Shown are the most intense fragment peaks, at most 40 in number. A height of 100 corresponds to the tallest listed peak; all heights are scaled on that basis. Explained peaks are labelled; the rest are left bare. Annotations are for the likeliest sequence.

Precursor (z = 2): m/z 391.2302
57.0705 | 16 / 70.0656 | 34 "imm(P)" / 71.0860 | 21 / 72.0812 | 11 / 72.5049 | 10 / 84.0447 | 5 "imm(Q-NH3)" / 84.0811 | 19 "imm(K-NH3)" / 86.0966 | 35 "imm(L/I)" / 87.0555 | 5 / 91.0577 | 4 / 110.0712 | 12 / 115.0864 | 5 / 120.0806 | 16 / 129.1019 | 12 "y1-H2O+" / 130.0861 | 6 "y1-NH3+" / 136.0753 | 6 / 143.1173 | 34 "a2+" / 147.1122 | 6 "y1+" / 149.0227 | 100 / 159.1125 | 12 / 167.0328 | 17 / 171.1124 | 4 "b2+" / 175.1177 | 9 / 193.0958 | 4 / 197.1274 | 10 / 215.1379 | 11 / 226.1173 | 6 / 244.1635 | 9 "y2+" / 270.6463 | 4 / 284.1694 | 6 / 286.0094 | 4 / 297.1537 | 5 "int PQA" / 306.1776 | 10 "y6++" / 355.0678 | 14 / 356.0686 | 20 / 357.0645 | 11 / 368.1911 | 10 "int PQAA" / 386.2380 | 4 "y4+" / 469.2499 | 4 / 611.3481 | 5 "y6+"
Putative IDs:
1. GLPQAAPK (high)
Modified residues: none
Molecular formula: C35H60N10O10
Theoretical neutral mass: 780.4494 Da
Precursor error: -4.5 ppm
Cleavages seen: 4 of 7
Protein match: Lipoprotein (NITMOv2_4595, A0A0K2GK38)
Location: 228-235
Protein's organism: Nitrospira moscoviensis
Neutral mass: 780.446 Da
Residues whose order the peaks leave open: G1-L2, P3-Q4

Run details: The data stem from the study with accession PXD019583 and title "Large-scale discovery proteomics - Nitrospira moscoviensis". Sample source (organism): Nitrospira moscoviensis. The sample: run type: fraction series; strain: M-1; genome: NZ_CP011801.1; material: cells; medium: NOB mineral salts medium with nitrite; setting: membrane bioreactor, steady state; extract: soluble protein fraction, high pH reversed-phase fractionated; fraction: high pH fraction 3. The peptides result from digestion with trypsin. The data come from Q Exactive.